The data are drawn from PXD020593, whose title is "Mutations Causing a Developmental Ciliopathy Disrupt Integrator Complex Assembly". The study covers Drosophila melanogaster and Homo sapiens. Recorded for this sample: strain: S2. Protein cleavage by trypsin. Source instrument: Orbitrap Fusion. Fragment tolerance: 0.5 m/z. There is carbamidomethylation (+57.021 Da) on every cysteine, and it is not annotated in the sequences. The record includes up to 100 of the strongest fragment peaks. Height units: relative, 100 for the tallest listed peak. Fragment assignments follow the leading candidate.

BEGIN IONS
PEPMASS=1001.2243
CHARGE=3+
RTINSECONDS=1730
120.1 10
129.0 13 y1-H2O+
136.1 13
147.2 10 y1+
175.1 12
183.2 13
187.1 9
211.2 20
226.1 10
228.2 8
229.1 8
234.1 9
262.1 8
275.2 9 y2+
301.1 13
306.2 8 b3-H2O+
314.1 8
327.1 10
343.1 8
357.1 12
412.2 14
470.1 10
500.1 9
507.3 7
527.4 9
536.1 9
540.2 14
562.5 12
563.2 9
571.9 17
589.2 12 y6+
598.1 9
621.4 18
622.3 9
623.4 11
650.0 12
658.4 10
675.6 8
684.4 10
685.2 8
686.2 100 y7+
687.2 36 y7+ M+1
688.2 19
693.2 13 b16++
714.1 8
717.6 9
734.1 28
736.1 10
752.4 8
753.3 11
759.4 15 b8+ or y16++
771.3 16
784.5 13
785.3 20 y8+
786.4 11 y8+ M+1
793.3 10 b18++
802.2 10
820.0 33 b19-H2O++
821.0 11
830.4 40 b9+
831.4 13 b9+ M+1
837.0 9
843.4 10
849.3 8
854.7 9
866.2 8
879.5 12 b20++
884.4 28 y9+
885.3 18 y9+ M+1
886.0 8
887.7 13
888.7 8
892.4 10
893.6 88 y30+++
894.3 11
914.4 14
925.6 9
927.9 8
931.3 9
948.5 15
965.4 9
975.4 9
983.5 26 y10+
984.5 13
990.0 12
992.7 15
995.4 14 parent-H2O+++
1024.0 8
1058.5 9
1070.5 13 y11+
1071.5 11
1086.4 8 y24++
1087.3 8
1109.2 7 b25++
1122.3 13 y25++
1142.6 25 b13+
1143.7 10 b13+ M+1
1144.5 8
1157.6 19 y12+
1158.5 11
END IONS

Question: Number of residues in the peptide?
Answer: Residue count: 33.

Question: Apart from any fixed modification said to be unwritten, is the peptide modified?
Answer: No reportable modification.

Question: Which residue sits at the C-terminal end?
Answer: Lysine (K)

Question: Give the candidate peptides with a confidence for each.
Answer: LPLPPGLAAPGSAVGSVTATSSSVVVPGAADKK - 0.99

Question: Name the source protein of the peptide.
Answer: LP18708p (nocte, Q9W2U7, Drosophila melanogaster), residues 1307 to 1339.

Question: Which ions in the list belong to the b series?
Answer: b9, b13, b16, b18, b20 and b25.